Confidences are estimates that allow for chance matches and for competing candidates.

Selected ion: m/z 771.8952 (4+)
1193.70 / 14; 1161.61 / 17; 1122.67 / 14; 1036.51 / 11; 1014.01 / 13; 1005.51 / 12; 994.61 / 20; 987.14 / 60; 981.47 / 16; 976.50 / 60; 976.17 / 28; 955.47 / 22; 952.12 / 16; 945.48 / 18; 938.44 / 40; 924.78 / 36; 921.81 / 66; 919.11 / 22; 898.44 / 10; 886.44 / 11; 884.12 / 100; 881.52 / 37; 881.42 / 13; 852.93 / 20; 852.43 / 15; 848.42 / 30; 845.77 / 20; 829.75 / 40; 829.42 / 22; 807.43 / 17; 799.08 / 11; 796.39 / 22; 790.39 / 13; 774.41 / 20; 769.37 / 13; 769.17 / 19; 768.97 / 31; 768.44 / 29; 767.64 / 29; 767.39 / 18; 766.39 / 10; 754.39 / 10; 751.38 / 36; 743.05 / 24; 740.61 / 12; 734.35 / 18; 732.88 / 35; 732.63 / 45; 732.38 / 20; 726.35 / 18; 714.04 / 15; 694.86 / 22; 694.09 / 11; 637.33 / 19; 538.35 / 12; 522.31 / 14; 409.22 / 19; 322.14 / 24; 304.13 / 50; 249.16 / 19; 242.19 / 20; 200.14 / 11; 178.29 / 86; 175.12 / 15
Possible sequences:
* ASYLDDVDTVRPDNMQAAQLLTEHLIR - 0.99
Calculated monoisotopic mass: 3083.5346 Da
Explained intensity: 42%
Bond coverage: 13 of 26
Source protein: Maltose regulon regulatory protein MalI (malI, P18811)
Location: 153-179
Order taken from the database: A1-S2, D8-A17, T22-E23, H24-I26
Ions assigned:
1193.70 / 14 y10; 1161.61 / 17 ?; 1122.67 / 14 y9; 1036.51 / 11 ?; 1014.01 / 13 ?; 1005.51 / 12 ?; 994.61 / 20 y8; 987.14 / 60 ?; 981.47 / 16 ?; 976.50 / 60 y25+++ isotope; 976.17 / 28 y25+++; 955.47 / 22 ?; 952.12 / 16 ?; 945.48 / 18 ?; 938.44 / 40 ?; 924.78 / 36 ?; 921.81 / 66 y24+++; 919.11 / 22 ?; 898.44 / 10 ?; 886.44 / 11 ?; 884.12 / 100 y23+++; 881.52 / 37 y7; 881.42 / 13 ?; 852.93 / 20 ?; 852.43 / 15 ?; 848.42 / 30 ?; 845.77 / 20 y22+++; 829.75 / 40 ?; 829.42 / 22 ?; 807.43 / 17 y21+++; 799.08 / 11 ?; 796.39 / 22 ?; 790.39 / 13 ?; 774.41 / 20 y20+++; 769.37 / 13 ?; 769.17 / 19 ?; 768.97 / 31 ?; 768.44 / 29 y6; 767.64 / 29 parent-NH3++++; 767.39 / 18 parent-H2O++++; 766.39 / 10 ?; 754.39 / 10 ?; 751.38 / 36 ?; 743.05 / 24 ?; 740.61 / 12 ?; 734.35 / 18 ?; 732.88 / 35 y25++++ 2nd isotope; 732.63 / 45 y25++++ isotope; 732.38 / 20 y25++++; 726.35 / 18 ?; 714.04 / 15 ?; 694.86 / 22 ?; 694.09 / 11 ?; 637.33 / 19 ?; 538.35 / 12 y4; 522.31 / 14 ?; 409.22 / 19 ?; 322.14 / 24 b3; 304.13 / 50 b3-H2O; 249.16 / 19 ?; 242.19 / 20 ?; 200.14 / 11 ?; 178.29 / 86 ?; 175.12 / 15 y1

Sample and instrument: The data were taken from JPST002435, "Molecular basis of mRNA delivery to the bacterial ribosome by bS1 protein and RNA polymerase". The sample was obtained from Escherichia coli. The sample: fraction: peptide SEC fraction 6. For digestion, trypsin was used. Fragmentation: HCD; instrument: Orbitrap Fusion Lumos.